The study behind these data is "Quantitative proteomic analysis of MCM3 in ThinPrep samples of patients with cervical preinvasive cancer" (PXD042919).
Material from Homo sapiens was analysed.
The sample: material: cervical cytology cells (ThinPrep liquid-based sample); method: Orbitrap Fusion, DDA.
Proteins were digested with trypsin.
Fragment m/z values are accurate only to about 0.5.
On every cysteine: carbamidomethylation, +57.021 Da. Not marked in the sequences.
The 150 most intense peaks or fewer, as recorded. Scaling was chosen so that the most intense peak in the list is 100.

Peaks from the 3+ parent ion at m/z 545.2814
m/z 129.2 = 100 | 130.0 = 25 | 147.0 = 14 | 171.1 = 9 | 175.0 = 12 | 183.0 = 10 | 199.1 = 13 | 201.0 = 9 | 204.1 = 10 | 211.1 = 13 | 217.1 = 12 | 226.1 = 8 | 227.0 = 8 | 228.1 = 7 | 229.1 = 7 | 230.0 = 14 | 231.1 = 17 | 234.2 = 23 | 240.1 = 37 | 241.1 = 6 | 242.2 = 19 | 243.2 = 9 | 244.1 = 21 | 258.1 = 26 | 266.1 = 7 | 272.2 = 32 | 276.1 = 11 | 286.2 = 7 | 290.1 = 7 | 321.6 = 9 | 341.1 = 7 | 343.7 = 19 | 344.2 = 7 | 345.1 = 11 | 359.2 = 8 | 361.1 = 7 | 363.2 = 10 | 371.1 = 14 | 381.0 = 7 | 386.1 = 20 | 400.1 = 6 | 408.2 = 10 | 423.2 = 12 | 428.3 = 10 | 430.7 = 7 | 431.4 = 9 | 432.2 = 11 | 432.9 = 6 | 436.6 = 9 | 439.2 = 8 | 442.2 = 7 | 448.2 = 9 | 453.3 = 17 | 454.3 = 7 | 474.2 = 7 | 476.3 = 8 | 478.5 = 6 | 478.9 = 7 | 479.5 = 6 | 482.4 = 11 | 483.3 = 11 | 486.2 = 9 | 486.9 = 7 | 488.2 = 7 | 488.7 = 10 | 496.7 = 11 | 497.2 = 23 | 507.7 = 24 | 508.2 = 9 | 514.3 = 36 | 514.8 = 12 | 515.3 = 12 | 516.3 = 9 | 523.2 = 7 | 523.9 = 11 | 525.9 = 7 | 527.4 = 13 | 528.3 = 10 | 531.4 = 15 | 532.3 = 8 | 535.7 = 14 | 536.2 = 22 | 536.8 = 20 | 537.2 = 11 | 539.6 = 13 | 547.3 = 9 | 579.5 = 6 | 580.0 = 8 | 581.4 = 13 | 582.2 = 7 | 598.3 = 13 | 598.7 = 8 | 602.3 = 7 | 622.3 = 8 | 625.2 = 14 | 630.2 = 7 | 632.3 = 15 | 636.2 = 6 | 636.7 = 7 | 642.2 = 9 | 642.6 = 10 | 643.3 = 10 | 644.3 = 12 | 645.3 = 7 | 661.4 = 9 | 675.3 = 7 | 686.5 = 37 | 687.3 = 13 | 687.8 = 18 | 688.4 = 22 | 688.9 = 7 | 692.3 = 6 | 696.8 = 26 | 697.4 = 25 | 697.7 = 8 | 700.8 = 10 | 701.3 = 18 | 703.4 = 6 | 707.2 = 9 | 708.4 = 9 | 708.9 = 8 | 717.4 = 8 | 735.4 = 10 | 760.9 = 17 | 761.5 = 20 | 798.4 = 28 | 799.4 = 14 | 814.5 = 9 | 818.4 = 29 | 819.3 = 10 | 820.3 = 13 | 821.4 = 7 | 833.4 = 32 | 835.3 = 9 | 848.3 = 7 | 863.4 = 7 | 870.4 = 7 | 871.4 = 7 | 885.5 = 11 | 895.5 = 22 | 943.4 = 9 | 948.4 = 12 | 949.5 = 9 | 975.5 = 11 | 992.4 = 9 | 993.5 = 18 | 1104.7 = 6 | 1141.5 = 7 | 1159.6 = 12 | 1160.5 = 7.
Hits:
#1 KELE[Methyl]QM[Oxidation]CNPIITK | 0.85
Molecular formula: C69H120N18O23S2; Mass error: +0.5 ppm; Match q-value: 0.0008; Order taken from the database: K1-E2, C7-P9, I11-T12
Fragment annotation: 129.2 y1-H2O, 147.0 y1, 240.1 b2-H2O, 258.1 b2, 344.2 y3-NH3, 361.1 y3, 371.1 b3, 423.2 y7^2, 474.2 y4, 496.7 y8^2, 514.3 b4, 539.6 prec-H2O^3, 632.3 y10^2, 642.2 b5, 992.4 y8